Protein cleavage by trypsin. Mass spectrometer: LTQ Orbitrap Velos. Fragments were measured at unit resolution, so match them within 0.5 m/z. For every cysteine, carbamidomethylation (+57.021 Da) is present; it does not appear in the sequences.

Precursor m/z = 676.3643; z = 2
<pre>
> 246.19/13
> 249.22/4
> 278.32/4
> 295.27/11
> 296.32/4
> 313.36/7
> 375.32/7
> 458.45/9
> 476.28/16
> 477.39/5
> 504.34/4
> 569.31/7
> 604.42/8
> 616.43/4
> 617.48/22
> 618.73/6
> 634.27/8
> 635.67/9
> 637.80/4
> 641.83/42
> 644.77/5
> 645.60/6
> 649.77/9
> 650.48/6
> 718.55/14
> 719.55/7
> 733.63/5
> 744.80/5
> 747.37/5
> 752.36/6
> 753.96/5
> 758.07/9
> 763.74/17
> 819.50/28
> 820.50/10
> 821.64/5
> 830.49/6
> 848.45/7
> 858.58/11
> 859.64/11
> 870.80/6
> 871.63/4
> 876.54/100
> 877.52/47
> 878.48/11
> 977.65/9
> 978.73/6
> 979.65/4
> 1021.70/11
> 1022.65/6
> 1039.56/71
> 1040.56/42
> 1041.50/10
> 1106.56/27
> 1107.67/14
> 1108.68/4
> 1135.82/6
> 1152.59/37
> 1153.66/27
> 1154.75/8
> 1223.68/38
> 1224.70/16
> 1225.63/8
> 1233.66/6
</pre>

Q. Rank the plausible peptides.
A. {"KALYGTTLEEAR": 0.99}

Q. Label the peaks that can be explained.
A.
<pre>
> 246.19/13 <y(2)>
> 249.22/4 <n/a>
> 278.32/4 <n/a>
> 295.27/11 <b(3)-H2O>
> 296.32/4 <n/a>
> 313.36/7 <b(3)>
> 375.32/7 <y(3)>
> 458.45/9 <b(4)-H2O>
> 476.28/16 <b(4)>
> 477.39/5 <b(4) 13C>
> 504.34/4 <y(4)>
> 569.31/7 <n/a>
> 604.42/8 <n/a>
> 616.43/4 <b(6)-H2O>
> 617.48/22 <y(5) or b(6)-NH3>
> 618.73/6 <n/a>
> 634.27/8 <b(6)>
> 635.67/9 <n/a>
> 637.80/4 <n/a>
> 641.83/42 <n/a>
> 644.77/5 <n/a>
> 645.60/6 <n/a>
> 649.77/9 <n/a>
> 650.48/6 <n/a>
> 718.55/14 <y(6)>
> 719.55/7 <y(6) 13C>
> 733.63/5 <n/a>
> 744.80/5 <n/a>
> 747.37/5 <n/a>
> 752.36/6 <n/a>
> 753.96/5 <n/a>
> 758.07/9 <n/a>
> 763.74/17 <n/a>
> 819.50/28 <y(7)>
> 820.50/10 <y(7) 13C>
> 821.64/5 <n/a>
> 830.49/6 <b(8)-H2O>
> 848.45/7 <b(8)>
> 858.58/11 <y(8)-H2O>
> 859.64/11 <n/a>
> 870.80/6 <n/a>
> 871.63/4 <n/a>
> 876.54/100 <y(8)>
> 877.52/47 <y(8) 13C>
> 878.48/11 <n/a>
> 977.65/9 <b(9)>
> 978.73/6 <b(9) 13C>
> 979.65/4 <n/a>
> 1021.70/11 <n/a>
> 1022.65/6 <n/a>
> 1039.56/71 <y(9)>
> 1040.56/42 <y(9) 13C>
> 1041.50/10 <n/a>
> 1106.56/27 <b(10)>
> 1107.67/14 <b(10) 13C>
> 1108.68/4 <n/a>
> 1135.82/6 <n/a>
> 1152.59/37 <y(10)>
> 1153.66/27 <y(10) 13C>
> 1154.75/8 <n/a>
> 1223.68/38 <y(11)>
> 1224.70/16 <y(11) 13C>
> 1225.63/8 <n/a>
> 1233.66/6 <n/a>
</pre>

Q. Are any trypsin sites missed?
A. 1, after K1.